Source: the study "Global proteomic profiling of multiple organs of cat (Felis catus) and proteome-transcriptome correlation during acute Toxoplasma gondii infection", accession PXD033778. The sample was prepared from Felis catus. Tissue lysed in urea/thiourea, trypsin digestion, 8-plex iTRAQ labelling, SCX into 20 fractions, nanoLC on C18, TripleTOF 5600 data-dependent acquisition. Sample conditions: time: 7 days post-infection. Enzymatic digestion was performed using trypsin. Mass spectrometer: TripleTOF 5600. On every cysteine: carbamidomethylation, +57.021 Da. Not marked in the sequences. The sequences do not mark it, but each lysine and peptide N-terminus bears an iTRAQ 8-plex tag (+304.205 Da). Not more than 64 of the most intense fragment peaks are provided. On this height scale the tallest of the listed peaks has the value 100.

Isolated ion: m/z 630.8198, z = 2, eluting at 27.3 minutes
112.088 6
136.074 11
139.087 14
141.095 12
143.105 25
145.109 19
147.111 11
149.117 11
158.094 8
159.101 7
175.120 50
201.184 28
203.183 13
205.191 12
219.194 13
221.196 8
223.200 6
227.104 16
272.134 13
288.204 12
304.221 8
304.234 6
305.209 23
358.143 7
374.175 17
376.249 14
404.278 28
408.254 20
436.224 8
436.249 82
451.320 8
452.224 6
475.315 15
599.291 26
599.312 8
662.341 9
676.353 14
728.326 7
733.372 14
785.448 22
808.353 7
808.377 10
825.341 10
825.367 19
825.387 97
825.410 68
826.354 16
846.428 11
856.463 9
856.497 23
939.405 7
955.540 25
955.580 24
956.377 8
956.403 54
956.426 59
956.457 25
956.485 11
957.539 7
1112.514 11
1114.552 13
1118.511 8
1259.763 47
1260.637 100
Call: MPEFYNR (confidence 0.99)
Modified residues: only the fixed ones
Molecular formula: C50[13C]7H85N14[15N]O15S
Calculated monoisotopic mass: 1259.6275 Da
Measured neutral mass: 1259.625 Da
Residues whose order the peaks leave open: Y5-N6
Ion assignments:
112.088 6 Imm-R-NH3
136.074 11 Imm-Y
139.087 14 ?
141.095 12 ?
143.105 25 ?
145.109 19 ?
147.111 11 ?
149.117 11 ?
158.094 8 y1-NH3
159.101 7 ?
175.120 50 y1
201.184 28 ?
203.183 13 ?
205.191 12 ?
219.194 13 ?
221.196 8 ?
223.200 6 ?
227.104 16 ?
272.134 13 y2-NH3
288.204 12 ?
304.221 8 ?
304.234 6 ?
305.209 23 intact tag
358.143 7 ?
374.175 17 ?
376.249 14 ?
404.278 28 ?
408.254 20 a1
436.224 8 ?
436.249 82 b1
451.320 8 ?
452.224 6 y3
475.315 15 ?
599.291 26 y4
599.312 8 ?
662.341 9 b3
676.353 14 ?
728.326 7 y5
733.372 14 ?
785.448 22 ?
808.353 7 y6-NH3
808.377 10 ?
825.341 10 ?
825.367 19 ?
825.387 97 y6
825.410 68 ?
826.354 16 ?
846.428 11 ?
856.463 9 ?
856.497 23 ?
939.405 7 ?
955.540 25 ?
955.580 24 ?
956.377 8 ?
956.403 54 ?
956.426 59 ?
956.457 25 ?
956.485 11 ?
957.539 7 ?
1112.514 11 ?
1114.552 13 ?
1118.511 8 ?
1259.763 47 ?
1260.637 100 p